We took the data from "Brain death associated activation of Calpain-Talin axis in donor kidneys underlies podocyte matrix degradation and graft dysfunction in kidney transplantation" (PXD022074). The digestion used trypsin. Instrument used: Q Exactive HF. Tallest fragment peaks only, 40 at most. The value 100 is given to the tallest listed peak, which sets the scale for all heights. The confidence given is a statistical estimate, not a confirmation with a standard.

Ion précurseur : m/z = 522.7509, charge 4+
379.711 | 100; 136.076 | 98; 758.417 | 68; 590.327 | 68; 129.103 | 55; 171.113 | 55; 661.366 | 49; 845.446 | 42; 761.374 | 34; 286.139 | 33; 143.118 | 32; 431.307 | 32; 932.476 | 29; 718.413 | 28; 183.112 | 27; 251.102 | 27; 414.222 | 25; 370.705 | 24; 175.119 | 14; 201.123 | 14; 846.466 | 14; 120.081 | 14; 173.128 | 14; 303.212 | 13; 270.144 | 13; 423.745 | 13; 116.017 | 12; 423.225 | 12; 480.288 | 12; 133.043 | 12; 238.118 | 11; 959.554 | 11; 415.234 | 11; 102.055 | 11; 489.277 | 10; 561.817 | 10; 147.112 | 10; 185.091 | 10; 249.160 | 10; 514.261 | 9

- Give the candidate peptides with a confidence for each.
  VADYC(+57.02)ENNYIQATDKRK (firm)

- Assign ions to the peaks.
  E immonium at 102.055 | y1-H2O at 129.103 | C(cam) immonium at 133.043 | Y immonium at 136.076 | a2 at 143.118 | y1 at 147.112 | b2 at 171.113 | b3 at 286.139 | y2 at 303.212 | y7-NH3++ at 415.234 | y7++ at 423.745 | y3 at 431.307 | y8++ at 480.288 | y9++ at 561.817 | y6 at 718.413 | y7 at 846.466 | y8 at 959.554
Likely co-fragmented peptide: LSSPATLNSR [z=2] - y1 at 175.119 | b2 at 201.123 | y4 at 489.277 | y5 at 590.327 | y7 at 758.417 | y8 at 845.446 | y9 at 932.476